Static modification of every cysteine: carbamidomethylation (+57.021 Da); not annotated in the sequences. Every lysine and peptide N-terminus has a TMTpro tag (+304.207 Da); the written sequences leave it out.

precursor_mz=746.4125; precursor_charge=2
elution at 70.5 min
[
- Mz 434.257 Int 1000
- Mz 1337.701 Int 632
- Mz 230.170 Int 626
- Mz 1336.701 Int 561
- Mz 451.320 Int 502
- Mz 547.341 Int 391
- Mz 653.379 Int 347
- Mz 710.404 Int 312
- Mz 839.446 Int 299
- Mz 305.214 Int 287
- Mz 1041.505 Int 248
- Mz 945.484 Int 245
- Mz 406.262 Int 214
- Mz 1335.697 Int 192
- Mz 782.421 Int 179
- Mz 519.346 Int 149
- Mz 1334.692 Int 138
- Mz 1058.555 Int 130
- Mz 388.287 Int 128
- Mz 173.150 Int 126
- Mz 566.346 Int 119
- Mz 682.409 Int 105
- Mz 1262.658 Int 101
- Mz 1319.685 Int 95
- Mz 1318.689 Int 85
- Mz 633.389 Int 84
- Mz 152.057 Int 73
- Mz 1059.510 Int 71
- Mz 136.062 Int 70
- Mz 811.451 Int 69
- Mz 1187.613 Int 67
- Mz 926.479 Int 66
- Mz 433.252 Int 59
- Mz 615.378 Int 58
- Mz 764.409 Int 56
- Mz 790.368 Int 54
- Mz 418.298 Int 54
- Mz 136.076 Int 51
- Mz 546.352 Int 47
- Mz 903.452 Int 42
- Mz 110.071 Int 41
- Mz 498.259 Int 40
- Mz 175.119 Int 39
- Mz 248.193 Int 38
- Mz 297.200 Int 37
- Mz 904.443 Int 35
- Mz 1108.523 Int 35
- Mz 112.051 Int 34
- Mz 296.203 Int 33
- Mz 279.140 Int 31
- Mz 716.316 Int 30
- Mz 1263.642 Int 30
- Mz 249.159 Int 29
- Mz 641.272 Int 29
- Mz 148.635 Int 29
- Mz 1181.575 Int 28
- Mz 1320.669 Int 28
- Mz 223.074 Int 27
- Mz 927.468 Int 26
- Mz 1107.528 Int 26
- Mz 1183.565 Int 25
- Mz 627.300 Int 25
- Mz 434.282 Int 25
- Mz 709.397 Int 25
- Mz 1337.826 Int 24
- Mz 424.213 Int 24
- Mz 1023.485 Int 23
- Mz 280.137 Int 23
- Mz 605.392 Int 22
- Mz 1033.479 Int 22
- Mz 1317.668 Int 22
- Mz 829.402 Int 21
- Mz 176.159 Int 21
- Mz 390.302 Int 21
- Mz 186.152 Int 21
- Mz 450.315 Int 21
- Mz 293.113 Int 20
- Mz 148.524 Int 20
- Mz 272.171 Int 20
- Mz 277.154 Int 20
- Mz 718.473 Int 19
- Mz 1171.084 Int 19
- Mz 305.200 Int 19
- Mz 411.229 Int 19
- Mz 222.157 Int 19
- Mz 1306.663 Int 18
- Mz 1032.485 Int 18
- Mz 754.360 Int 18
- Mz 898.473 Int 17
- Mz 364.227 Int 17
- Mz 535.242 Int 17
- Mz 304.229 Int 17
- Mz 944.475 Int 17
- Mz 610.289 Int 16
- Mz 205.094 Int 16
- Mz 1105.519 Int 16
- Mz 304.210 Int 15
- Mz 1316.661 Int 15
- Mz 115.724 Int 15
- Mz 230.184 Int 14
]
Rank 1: EIYESDK [99%]
Modified residues: only the fixed ones; Elemental formula: C54[13C]14H108N10[15N]4O22; Calculated mass: 1490.8114 Da; Explained intensity: 50%; Protein: Titin (TTN, Q8WZ42); Neutral mass: 1490.810 Da
Fragment matches: 136.076 Imm-Y, 249.159 internal-IY-28, 277.154 internal-IY, 293.113 internal-YE, 305.214 whole tag, 406.262 a1, 434.257 b1, 451.320 y1, 519.346 a2, 547.341 b2, 566.346 y2, 653.379 y3, 682.409 a3, 710.404 b3, 764.409 y4-18, 782.421 y4, 811.451 a4, 839.446 b4, 926.479 b5, 927.468 y5-18, 945.484 y5, 1023.485 b6-18, 1041.505 b6

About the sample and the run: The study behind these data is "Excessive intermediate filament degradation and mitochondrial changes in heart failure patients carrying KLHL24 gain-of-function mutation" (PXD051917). The analysed material came from Homo sapiens. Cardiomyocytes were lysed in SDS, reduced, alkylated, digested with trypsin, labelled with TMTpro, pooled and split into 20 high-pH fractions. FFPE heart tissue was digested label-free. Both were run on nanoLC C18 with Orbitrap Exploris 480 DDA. enzyme=trypsin. Setup: Orbitrap Exploris 480, HCD.